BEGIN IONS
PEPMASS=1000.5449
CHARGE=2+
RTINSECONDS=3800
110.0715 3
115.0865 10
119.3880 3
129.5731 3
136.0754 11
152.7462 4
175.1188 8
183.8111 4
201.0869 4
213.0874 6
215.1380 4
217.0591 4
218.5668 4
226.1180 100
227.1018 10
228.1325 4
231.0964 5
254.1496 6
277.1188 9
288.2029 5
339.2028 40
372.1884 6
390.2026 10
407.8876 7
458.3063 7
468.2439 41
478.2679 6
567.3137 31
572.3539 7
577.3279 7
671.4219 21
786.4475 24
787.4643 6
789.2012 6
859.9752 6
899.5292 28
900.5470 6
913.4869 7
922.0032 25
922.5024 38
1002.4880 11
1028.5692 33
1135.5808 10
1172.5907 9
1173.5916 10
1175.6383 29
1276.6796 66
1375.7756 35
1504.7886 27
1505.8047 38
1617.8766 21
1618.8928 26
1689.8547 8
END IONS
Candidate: GVPQIEVTFEIDVNGILR as its M+1 isotope (0.90)
PTMs: none
Theoretical neutral mass: 1998.0786 Da
Share of listed intensity explained: 81%
Organism: Homo sapiens
Precursor neutral mass: 1999.075 Da (M+1 peak)
Order not shown by the fragments: G1-V2, G15-I16
Annotated peaks:
175.12 → y1
226.12 → internal PQ
254.15 → b3
277.12 → internal FE
288.20 → y2
339.20 → internal PQI
372.19 → internal FEI-H2O
390.20 → internal FEI
458.31 → y4
468.24 → internal PQIE
478.27 → b5-NH3
567.31 → internal PQIEV
572.35 → y5
671.42 → y6
786.45 → y7
899.53 → y8
913.49 → y16-NH3++
922.00 → y16++
922.50 → y16++ 13C
1028.57 → y9
1175.64 → y10
1276.68 → y11
1375.78 → y12
1504.79 → y13
1505.80 → y13 13C
1617.88 → y14
1618.89 → y14 13C

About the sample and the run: Species: Homo sapiens. Proteolysis: trypsin. Precursors were fragmented using HCD.